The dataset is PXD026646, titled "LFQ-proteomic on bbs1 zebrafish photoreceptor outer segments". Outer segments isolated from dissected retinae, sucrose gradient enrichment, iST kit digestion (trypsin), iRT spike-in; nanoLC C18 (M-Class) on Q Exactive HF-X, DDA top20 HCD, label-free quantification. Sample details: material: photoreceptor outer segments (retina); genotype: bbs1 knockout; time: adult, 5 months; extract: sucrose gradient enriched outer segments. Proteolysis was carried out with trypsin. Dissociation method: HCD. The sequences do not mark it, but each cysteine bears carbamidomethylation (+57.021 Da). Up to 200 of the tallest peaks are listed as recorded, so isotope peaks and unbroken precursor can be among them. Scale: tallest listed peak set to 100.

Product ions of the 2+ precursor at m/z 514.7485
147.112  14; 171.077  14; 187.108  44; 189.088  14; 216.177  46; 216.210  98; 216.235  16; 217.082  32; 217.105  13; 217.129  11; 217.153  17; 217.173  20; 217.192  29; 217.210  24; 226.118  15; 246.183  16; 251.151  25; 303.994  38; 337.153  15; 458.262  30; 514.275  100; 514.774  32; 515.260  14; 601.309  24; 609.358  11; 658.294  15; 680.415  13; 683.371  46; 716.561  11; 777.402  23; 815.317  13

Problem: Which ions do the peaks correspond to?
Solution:
147.11  y1+
189.09  a2+
217.08  b2+
246.18  y2+
458.26  y4+
683.37  y6+

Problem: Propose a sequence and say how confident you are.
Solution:
1) TDEPQPDVK	almost certain

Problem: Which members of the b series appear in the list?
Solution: b2.

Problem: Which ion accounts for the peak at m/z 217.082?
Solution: You are looking at b2+ at m/z 217.082, which corresponds to the first 2 residues (TD), charge 1+.